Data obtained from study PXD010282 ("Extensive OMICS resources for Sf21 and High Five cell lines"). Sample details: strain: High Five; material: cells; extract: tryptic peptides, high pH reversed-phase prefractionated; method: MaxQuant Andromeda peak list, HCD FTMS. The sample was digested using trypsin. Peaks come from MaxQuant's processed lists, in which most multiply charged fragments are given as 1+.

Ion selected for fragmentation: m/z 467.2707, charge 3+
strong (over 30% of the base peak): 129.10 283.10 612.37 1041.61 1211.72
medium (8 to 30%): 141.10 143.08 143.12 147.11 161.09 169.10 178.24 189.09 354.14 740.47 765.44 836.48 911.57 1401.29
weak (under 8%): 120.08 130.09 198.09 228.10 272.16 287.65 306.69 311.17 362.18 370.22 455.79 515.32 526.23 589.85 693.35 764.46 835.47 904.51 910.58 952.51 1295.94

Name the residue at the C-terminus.
Lysine, i.e. K.

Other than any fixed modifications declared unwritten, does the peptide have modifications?
No, nothing to report.

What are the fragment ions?
147.11 (y1), 515.32 (y5), 612.37 (y6), 306.69 (y6(2+)), 740.47 (y7), 910.58 (y9), 455.79 (y9(2+)), 1041.61 (y10), 1211.72 (y12), 189.09 (b2), 129.10 (y1-H2O), 130.09 (y1-NH3), 228.10 (b3-H2O), 161.09 (a2)

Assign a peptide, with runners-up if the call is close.
- STGIMGLKPPTGLK (99%)

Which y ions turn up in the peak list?
y1, y5, y6, y7, y9, y10 and y12.

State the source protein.
Uncharacterized protein LOC113501095 isoform X1 (LOC113501095, A0A7E5WB21, Trichoplusia ni), residues 12 to 25.